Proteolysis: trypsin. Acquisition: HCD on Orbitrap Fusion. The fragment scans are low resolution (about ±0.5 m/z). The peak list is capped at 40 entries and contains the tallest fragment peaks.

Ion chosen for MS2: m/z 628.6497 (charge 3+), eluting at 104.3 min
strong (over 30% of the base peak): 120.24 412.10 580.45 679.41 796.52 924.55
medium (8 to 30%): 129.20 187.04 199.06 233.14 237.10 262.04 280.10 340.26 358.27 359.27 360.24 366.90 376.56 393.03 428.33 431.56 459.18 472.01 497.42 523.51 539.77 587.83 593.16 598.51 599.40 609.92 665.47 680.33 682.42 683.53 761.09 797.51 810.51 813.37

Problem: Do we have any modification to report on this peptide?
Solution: Negative.

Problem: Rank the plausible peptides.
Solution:
#1 QDNALGTLFNMVGFQTK [0.99]

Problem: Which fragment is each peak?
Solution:
- immonium F, 120.24
- y1-H2O+, 129.20
- b3-H2O+ or y6++, 340.26
- b3+, 358.27
- y3+, 376.56
- b9-H2O++, 472.01
- y4+, 523.51
- y5+, 580.45
- y10++, 593.16
- y6+, 679.41
- b7-H2O+, 682.42
- y7+, 810.51
- b8+, 813.37
- y8+, 924.55

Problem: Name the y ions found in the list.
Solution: y3, y4, y5, y6, y7, y8 and y10.